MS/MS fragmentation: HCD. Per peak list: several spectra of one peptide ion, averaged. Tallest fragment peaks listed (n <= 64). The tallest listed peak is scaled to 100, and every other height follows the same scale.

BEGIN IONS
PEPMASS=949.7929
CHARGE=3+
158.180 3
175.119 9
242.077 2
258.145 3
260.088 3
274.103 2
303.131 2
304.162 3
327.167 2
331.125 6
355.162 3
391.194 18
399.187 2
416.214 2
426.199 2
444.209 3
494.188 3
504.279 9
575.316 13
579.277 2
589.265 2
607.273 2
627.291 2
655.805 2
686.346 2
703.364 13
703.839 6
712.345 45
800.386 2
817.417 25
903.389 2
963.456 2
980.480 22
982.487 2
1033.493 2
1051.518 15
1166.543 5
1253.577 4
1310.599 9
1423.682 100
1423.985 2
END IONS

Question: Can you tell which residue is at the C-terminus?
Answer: R, arginine.

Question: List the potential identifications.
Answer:
1. DGSVVVLGY[Hex]TDRIGSDAYNQALSER: 0.99

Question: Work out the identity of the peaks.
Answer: 175.119 (y1), 304.162 (y2), 391.194 (y3), 504.279 (y4), 575.316 (y5), 817.417 (y7), 980.480 (y8), 1051.518 (y9), 1166.543 (y10), 1253.577 (y11), 627.291 (y11++), 1310.599 (y12), 655.805 (y12++), 1423.682 (y13), 712.345 (y13++), 260.088 (b3), 686.346 (y6-NH3), 800.386 (y7-NH3), 963.456 (y8-NH3), 242.077 (b3-H2O), 703.839 (b12-H2O++), 258.145 (int(IGS)), 274.103 (int(SDA)), 331.125 (int(GSDA))

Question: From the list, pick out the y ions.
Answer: y1, y2, y3, y4, y5, y7, y8, y9, y10, y11, y12 and y13.

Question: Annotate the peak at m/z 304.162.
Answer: Assignment for m/z 304.162: y2, i.e. the last 2 residues (ER), charge 1+.

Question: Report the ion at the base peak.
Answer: You are looking at y13 at m/z 1423.682, which corresponds to the last 13 residues (IGSDAYNQALSER), charge 1+.